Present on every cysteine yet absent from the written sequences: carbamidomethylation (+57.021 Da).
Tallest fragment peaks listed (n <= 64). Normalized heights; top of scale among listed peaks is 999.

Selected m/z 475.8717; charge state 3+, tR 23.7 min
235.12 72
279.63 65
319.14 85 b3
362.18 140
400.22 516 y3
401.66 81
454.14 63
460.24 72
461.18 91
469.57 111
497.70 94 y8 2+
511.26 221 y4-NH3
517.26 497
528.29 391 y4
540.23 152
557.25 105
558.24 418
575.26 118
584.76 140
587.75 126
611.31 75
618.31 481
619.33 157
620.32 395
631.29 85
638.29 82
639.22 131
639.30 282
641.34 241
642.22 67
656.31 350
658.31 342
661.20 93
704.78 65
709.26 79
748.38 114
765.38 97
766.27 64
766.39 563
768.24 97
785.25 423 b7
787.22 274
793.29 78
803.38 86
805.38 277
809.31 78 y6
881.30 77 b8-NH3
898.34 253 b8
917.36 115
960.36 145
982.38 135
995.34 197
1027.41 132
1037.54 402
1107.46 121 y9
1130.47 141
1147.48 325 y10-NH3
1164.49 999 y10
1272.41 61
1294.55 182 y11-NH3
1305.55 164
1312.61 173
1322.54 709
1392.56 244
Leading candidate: NFGIGQDIQPQR plus an iron(III) ion in place of three protons (+52.911 Da), site not determined
Reliability: 90%
Protein: 60S ribosomal protein L8 (PDIGIT_LOCUS3758, A0A9W4U784) | Location: 42-53 | Species: Periconia digitata | Precursor neutral mass: 1424.593 Da

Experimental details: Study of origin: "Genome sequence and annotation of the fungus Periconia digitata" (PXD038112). The origin of the sample is Periconia digitata. Sample conditions: strain: Y3 (CNCM I-4278); material: mycelium. The digest was prepared with trypsin. The instrument was timsTOF Pro.